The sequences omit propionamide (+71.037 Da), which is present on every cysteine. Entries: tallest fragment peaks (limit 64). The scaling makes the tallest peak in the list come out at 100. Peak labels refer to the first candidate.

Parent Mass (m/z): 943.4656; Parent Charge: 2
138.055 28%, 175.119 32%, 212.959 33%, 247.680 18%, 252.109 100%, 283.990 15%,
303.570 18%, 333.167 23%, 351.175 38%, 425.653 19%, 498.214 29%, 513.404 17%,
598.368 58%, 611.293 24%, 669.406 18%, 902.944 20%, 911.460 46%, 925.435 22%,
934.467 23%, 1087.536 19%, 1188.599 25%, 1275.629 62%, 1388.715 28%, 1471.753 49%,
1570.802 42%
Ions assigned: {"y(1)": 175.119, "b(2)": 252.109, "b(3)-H2O": 333.167, "b(3)": 351.175, "b(4)": 498.214, "y(5)": 598.368, "b(5)": 611.293, "y(6)": 669.406, "prec-CH4SO 2+": 911.460, "prec-H2O 2+": 934.467, "y(9)": 1087.536, "y(10)": 1188.599, "y(11)": 1275.629, "y(12)": 1388.715, "y(13)-CH4SO": 1471.753}
Peptide call: HNVM[+15.9949]ISTEW[+31.9898]AAPNVLR (good, 85%)
Mods: oxidation on M4 and dioxidation on W9
Elemental formula: C81H128N24O26S
Precursor error: +0.8 ppm
Explained intensity: 71%
Source protein: Methanethiol oxidase (SELENBP1, Q2KJ32)
Protein positions: 196-211
Neutral mass: 1884.917 Da

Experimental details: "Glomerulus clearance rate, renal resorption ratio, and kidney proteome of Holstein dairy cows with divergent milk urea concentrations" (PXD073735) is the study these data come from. The specimen is from Bos taurus. Experimental condition: strain: German Holstein; material: kidney cortex and medulla; medium: total mixed ration, 15% crude protein. Protease for the digest: trypsin. Instrument used: Q Exactive HF.